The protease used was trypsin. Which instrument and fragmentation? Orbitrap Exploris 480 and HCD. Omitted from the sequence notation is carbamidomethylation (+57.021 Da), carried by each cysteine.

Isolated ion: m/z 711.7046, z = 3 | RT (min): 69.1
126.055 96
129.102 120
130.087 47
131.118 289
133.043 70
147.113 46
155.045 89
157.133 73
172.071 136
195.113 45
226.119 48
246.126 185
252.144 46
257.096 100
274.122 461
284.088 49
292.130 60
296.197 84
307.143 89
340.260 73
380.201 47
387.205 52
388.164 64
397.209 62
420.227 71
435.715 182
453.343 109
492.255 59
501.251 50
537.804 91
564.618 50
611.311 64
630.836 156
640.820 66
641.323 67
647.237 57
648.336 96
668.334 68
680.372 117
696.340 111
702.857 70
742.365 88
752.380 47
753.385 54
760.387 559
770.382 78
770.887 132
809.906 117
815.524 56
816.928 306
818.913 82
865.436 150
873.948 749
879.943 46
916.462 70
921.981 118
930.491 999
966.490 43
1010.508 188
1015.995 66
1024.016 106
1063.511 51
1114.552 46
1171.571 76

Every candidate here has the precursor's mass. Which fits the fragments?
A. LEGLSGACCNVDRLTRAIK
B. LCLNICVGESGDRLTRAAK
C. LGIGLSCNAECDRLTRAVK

Option B, LCLNICVGESGDRLTRAAK. b and y ions with a match: 3 for A, 13 for B and 2 for C.

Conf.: 99%
Fragment ions:
ion	m/z
y1-H2O	129.102
y1-NH3	130.087
imm. C(cam)	133.043
y1	147.113
a2	246.126
b2	274.122
b3	387.205
int(CLN)	388.164
b4	501.251
y10²⁺	537.804
y12²⁺	630.836
y13²⁺	680.372
y14²⁺	760.387
y7	815.524
y15²⁺	816.928
y16-NH3²⁺	865.436
y16²⁺	873.948
y17-NH3²⁺	921.981
y17²⁺	930.491
y18²⁺	1010.508